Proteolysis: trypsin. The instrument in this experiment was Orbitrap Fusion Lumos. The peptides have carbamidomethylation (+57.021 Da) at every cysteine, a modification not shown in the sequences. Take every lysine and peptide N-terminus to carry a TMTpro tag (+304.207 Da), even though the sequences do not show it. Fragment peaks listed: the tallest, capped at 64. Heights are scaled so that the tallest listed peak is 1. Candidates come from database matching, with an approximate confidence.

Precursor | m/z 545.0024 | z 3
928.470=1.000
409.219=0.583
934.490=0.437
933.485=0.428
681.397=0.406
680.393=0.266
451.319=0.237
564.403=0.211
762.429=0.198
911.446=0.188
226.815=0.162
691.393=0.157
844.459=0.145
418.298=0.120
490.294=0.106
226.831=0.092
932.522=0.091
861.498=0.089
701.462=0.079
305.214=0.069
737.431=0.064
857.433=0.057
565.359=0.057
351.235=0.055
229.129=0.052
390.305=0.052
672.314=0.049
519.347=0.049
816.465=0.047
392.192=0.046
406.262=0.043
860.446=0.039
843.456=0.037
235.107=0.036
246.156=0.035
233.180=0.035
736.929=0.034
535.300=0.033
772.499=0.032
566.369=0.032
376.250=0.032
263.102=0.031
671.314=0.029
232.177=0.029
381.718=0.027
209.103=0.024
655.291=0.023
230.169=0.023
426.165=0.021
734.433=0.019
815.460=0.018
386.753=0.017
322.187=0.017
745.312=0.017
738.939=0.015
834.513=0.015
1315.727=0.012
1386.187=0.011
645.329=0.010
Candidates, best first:
- TIGDAVAHLK (0.99)
Calculated mass: 1631.9856 Da
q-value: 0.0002
Neutral mass: 1631.985 Da
Order taken from the database: G3-D4
Annotation:
928.470=1.000 "?"
409.219=0.583 "?"
934.490=0.437 "?"
933.485=0.428 "?"
681.397=0.406 "?"
680.393=0.266 "?"
451.319=0.237 "y1+"
564.403=0.211 "y2+"
762.429=0.198 "b5+"
911.446=0.188 "?"
226.815=0.162 "?"
691.393=0.157 "b4+"
844.459=0.145 "?"
418.298=0.120 "?"
490.294=0.106 "?"
226.831=0.092 "?"
932.522=0.091 "?"
861.498=0.089 "b6+"
701.462=0.079 "y3+"
305.214=0.069 "tag ion"
737.431=0.064 "?"
857.433=0.057 "?"
565.359=0.057 "?"
351.235=0.055 "y3++"
229.129=0.052 "?"
390.305=0.052 "?"
672.314=0.049 "?"
519.347=0.049 "b2+"
816.465=0.047 "?"
392.192=0.046 "?"
406.262=0.043 "b1+"
860.446=0.039 "?"
843.456=0.037 "?"
235.107=0.036 "?"
246.156=0.035 "?"
233.180=0.035 "?"
736.929=0.034 "?"
535.300=0.033 "b8++"
772.499=0.032 "y4+"
566.369=0.032 "?"
376.250=0.032 "?"
263.102=0.031 "?"
671.314=0.029 "?"
232.177=0.029 "?"
381.718=0.027 "?"
209.103=0.024 "?"
655.291=0.023 "?"
230.169=0.023 "?"
426.165=0.021 "?"
734.433=0.019 "a5+"
815.460=0.018 "?"
386.753=0.017 "y4++"
322.187=0.017 "internal AHL"
745.312=0.017 "?"
738.939=0.015 "?"
834.513=0.015 "?"
1315.727=0.012 "?"
1386.187=0.011 "?"
645.329=0.010 "?"